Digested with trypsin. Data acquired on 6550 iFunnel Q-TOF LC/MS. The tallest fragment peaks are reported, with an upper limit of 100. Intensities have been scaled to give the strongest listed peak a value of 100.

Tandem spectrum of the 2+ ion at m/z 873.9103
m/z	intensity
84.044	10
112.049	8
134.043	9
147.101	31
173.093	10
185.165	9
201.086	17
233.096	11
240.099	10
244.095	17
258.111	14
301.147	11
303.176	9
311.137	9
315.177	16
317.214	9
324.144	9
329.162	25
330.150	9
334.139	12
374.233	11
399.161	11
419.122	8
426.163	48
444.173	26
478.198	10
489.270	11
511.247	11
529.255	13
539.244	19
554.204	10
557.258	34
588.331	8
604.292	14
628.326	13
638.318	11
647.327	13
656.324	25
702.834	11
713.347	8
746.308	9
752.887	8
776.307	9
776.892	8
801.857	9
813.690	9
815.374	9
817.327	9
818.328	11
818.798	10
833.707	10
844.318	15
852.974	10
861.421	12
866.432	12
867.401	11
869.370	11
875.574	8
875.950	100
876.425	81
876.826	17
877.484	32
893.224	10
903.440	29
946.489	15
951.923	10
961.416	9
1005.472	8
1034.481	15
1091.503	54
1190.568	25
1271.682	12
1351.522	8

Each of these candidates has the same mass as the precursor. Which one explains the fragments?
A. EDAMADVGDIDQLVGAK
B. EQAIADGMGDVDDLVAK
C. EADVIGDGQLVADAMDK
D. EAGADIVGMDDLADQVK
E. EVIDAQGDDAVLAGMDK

EAGADIVGMDDLADQVK, candidate D.

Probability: 0.99
What each peak is: 84.044: imm(E-H2O) | 173.093: a2 | 201.086: b2 | 240.099: b3-H2O | 244.095: GAD internal | 258.111: b3 | 311.137: b4-H2O | 374.233: y3 | 419.122: GMDD internal | 426.163: b5-H2O | 444.173: b5 | 489.270: y4 | 539.244: b6-H2O | 557.258: b6 | 628.326: a7 | 638.318: b7-H2O | 656.324: b7 | 713.347: b8 | 903.440: y8 | 1034.481: y9 | 1091.503: y10 | 1190.568: y11